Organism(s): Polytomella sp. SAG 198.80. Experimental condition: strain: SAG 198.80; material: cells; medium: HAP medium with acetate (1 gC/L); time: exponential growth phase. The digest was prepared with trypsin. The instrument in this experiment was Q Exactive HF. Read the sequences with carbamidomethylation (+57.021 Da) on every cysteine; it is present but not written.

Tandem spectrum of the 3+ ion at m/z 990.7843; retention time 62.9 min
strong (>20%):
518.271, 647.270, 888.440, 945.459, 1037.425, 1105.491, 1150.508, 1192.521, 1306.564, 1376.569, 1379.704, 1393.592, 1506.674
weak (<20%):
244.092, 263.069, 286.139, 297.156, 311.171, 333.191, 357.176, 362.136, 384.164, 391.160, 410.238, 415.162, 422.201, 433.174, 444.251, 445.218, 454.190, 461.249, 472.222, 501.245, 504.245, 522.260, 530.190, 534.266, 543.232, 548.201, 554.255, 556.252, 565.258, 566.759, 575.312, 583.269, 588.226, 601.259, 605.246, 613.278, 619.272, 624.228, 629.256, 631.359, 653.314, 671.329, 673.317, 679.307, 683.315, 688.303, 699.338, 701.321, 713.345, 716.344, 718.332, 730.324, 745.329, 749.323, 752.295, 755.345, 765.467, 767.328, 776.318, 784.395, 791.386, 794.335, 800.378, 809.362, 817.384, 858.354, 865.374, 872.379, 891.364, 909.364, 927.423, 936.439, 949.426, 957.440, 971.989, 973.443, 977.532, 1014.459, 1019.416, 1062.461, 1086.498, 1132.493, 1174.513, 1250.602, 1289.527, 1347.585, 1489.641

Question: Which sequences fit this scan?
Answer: DGIM(ox)DVFDQIGGTVLSNSCGPCIGQWK
Conf.: 0.99

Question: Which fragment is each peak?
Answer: 333.191 is y2, 461.249 is y3, 518.271 is y4, 631.359 is y5, 791.386 is y6, 888.440 is y7, 945.459 is y8, 1105.491 is y9, 1192.521 is y10, 1306.564 is y11, 1393.592 is y12, 1506.674 is y13, 286.139 is b3, 433.174 is b4, 548.201 is b5, 647.270 is b6, 794.335 is b7, 909.364 is b8, 1037.425 is b9, 1150.508 is b10, 501.245 is y4-17, 1174.513 is y10-18, 1289.527 is y11-17, 1376.569 is y12-17, 688.303 is y12-18(2+), 1489.641 is y13-17, 745.329 is y13-17(2+), 415.162 is b4-18, 530.190 is b5-18, 583.269 is b6-64, 629.256 is b6-18, 1019.416 is b9-18, 1132.493 is b10-18, 1347.585 is b13-18, 619.272 is a6, 244.092 is int. DQ, 263.069 is int. M(ox)D, 357.176 is int. DQI, 362.136 is int. M(ox)DV, 391.160 is int. FDQ, 504.245 is int. FDQI, 556.252 is int. PCIGQ